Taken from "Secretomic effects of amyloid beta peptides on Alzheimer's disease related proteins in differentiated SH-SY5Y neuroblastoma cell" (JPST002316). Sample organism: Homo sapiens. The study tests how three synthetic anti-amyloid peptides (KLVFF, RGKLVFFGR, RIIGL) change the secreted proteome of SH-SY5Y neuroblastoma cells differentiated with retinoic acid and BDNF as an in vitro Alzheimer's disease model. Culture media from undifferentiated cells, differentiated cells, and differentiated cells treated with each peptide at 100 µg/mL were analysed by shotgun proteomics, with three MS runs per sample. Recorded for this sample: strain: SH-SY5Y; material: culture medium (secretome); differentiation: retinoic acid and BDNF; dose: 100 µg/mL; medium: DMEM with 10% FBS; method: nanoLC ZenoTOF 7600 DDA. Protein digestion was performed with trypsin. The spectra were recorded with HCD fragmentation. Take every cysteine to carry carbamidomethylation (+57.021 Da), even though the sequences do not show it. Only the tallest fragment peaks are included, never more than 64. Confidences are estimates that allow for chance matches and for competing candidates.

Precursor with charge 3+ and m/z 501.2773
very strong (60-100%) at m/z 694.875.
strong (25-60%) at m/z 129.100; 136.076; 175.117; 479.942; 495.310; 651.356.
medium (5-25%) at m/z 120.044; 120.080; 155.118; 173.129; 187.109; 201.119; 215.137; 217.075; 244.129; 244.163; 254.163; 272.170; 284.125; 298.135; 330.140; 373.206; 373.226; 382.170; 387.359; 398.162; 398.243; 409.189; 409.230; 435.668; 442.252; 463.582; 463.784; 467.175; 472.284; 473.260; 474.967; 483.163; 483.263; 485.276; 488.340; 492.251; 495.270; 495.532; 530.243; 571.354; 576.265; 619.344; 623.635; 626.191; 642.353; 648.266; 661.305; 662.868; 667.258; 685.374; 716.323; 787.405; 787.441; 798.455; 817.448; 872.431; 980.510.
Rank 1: ISM(+15.99)LDKIYIHPR (firm)
Mods: oxidation on M3; Elemental formula: C68H112N18O18S; Calculated mass: 1500.8123 Da; Precursor error: -1.5 ppm; Matched intensity: 41%; Bond coverage: 9 of 11; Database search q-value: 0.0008; Taxon: Bos taurus; Precursor neutral mass: 1500.810 Da
Peak annotations: 175.117 [y1] | 272.170 [y2] | 409.230 [y3] | 685.374 [y5] | 798.455 [y6] | 463.784 [y7++] | 651.356 [y10++] | 694.875 [y11++] | 463.582 [y11+++] | 576.265 [b5] | 817.448 [b7] | 980.510 [b8] | 642.353 [y10-H2O++] | 662.868 [y11-CH4SO++] | 173.129 [a2] | 479.942 [p-CH4SO+++] | 495.270 [p-H2O+++] | 136.076 [imm(Y)]